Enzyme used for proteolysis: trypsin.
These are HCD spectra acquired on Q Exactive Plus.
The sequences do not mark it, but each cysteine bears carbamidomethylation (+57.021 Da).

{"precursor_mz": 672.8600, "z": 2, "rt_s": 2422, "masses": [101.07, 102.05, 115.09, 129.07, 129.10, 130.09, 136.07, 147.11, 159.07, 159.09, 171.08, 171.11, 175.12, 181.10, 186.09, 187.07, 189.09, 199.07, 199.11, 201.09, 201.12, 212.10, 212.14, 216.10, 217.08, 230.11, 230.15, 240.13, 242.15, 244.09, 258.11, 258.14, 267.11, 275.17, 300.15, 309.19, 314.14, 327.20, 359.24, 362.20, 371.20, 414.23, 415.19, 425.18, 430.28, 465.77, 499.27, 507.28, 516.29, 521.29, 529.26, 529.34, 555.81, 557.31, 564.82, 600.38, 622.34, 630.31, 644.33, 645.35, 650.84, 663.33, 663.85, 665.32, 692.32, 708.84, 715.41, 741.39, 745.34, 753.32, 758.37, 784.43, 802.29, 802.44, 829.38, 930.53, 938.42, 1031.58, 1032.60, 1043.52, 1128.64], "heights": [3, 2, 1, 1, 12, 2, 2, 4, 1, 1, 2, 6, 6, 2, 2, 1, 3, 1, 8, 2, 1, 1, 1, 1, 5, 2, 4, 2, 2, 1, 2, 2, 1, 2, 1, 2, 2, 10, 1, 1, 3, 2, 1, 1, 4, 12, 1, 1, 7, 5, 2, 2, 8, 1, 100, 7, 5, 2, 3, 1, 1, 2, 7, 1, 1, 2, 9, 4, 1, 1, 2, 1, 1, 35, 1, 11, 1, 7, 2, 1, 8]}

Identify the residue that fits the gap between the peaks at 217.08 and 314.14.
The two peaks differ by 97.06; this matches proline (P), residue mass 97.05.

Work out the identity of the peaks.
y1 +R 175.12, y3 +AL 359.24, y4 +A 430.28, y5 +V 529.34, y6 +A 600.38, y7 +D 715.41, y8 +S 802.44, y9 +K 930.53, y9++ 465.77, y10 +T 1031.58, y10++ 516.29, y11 +P 1128.64, y11++ 564.82, y12++ +D 622.34, b2 +TD 217.08, b3 +P 314.14, b6 +TKS 630.31, b7 +D 745.34, b11++ 529.26, y8-H2O 784.43, y11-H2O++ 555.81, b2-H2O 199.07, a2 189.09, precursor-H2O++ 663.85, int(DA-CO) 159.07, int(AV) 171.11, int(PT-H2O) 181.10, int(DA) 187.07, int(PT) 199.11, int(TK-H2O) 212.14, int(TK) 230.15, int(AVA) 242.15, int(PTK-H2O) 309.19, int(PTK) 327.20, int(PTKS) 414.23

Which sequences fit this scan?
- TDPTKSDAVAALR - almost certain, 99%

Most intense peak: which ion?
The peak at m/z 564.82 is assigned to y11++, which represents the last 11 residues (PTKSDAVAALR), charge 2+.

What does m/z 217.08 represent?
Ion b2 is the peak at m/z 217.08: the first 2 residues (TD), charge 1+.

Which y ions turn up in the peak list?
y1, y3, y4, y5, y6, y7, y8, y9, y10, y11 and y12.